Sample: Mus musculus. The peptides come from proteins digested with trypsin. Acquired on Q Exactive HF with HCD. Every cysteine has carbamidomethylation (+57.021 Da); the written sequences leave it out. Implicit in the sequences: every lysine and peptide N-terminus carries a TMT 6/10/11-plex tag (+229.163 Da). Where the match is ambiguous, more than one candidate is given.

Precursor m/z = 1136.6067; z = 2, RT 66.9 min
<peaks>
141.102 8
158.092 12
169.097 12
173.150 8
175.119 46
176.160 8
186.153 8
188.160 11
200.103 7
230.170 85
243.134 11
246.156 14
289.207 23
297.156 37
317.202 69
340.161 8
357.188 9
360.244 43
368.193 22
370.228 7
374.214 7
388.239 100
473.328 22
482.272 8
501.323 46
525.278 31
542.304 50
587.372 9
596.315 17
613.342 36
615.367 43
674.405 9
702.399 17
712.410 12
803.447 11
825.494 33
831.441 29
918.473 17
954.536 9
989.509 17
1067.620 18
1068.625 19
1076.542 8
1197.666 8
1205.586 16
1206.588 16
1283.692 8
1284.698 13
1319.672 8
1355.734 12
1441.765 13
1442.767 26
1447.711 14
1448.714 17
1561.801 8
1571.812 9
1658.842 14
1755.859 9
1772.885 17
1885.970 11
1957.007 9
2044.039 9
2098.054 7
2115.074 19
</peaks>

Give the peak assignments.
141.10,internal AP-CO
158.09,y1-NH3
169.10,internal AP
175.12,y1
200.10,internal AQ
230.17,tag ion
243.13,internal EL
246.16,y2
289.21,a1
297.16,internal PAQ
317.20,b1
357.19,y3-NH3
360.24,a2
368.19,internal APAQ
370.23,b2-H2O
374.21,y3
388.24,b2
473.33,a3
501.32,b3
525.28,y5-NH3
542.30,y5
587.37,a4
596.32,y6-NH3
613.34,y6
615.37,b4
674.41,a5
702.40,b5
712.41,y7
803.45,a6
825.49,y8
831.44,b6
918.47,b7
954.54,y9
989.51,b8
1067.62,y10
1068.63,y10 M+1
1076.54,b9
1205.59,b10
1206.59,b10 M+1
1283.69,y12
1441.77,y14
1447.71,b12
1448.71,b12 M+1

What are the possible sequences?
  SALNSESASELELVAPAQAR (confident)